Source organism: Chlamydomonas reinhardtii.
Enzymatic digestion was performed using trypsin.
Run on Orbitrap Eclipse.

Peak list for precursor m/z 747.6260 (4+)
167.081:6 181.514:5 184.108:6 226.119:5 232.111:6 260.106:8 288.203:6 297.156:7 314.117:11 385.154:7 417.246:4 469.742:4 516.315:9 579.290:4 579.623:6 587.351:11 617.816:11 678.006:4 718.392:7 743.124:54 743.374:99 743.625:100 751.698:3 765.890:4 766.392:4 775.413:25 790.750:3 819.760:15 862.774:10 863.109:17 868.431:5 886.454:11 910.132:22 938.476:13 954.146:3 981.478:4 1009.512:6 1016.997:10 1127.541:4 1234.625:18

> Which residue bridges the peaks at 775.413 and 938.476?
The observed gap, 163.063, agrees with the residue mass of tyrosine (Y), 163.063.

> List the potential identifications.
QMAAESTARPGSAAKPGAAPGAAYGMAVELR
Probability: 99%

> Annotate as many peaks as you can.
743.625 is precursor-NH3^4+i, 743.374 is precursor-NH3^4, 743.124 is precursor-H2O^4, 775.413 is y7, 910.132 is y29^3, 1234.625 is y12, 863.109 is y27^3+i, 819.760 is y26^3, 938.476 is y8, 886.454 is y28^3, 314.117 is b3-NH3, 587.351 is y5, 617.816 is y12^2, 1016.997 is b23-NH3^2, 862.774 is y27^3, 516.315 is y4, 260.106 is b2, 385.154 is b4-NH3, 718.392 is y6, 297.156 is int. PGAA, 232.111 is a2, 288.203 is y2, 1009.512 is y9, 226.119 is int. PGA, 868.431 is b19-H2O^2, 417.246 is y3, 766.392 is y16^2+i, 765.890 is y16^2, 981.478 is b22-NH3^2, 469.742 is y8^2, 790.750 is y25^3

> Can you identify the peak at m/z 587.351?
Peak at m/z 587.351, assigned y5: the last 5 residues (AVELR), charge 1+.